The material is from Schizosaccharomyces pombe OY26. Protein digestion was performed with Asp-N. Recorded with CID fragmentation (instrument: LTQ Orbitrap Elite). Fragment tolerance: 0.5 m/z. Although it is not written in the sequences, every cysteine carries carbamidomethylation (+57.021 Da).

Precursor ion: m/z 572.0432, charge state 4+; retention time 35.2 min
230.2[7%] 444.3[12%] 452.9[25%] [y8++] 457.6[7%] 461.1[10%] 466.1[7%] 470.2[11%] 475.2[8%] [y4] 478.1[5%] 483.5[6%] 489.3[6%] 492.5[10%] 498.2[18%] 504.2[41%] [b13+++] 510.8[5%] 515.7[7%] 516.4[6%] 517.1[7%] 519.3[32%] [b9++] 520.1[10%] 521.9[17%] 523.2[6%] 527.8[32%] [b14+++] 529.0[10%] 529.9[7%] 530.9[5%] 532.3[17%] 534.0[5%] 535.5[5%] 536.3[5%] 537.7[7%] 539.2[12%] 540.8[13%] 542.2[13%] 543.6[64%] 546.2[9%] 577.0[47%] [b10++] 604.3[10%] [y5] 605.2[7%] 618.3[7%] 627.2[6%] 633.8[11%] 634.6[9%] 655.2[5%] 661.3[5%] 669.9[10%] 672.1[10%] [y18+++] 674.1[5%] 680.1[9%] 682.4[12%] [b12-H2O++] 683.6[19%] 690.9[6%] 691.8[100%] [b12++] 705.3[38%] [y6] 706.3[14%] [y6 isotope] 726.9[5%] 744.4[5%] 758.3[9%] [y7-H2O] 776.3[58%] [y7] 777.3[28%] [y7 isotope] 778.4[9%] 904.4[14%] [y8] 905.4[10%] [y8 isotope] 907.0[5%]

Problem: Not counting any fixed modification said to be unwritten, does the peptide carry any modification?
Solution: No, nothing to report.

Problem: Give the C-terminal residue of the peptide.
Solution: Residue: glycine (G).

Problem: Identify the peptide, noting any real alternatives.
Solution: DRHSQTGRVDTKKATERGWG (99%)

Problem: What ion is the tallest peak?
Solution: The ion at m/z 691.8 is b12++, corresponding to the first 12 residues (DRHSQTGRVDTK), charge 2+.

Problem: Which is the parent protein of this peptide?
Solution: Ribosome-associated protein oga1 (oga1, O42914), residues 123 to 142.

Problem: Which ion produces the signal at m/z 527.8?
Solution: That peak, m/z 527.8, is b14+++: the first 14 residues (DRHSQTGRVDTKKA), charge 3+.

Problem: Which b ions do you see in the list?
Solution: b9, b10, b12, b13 and b14.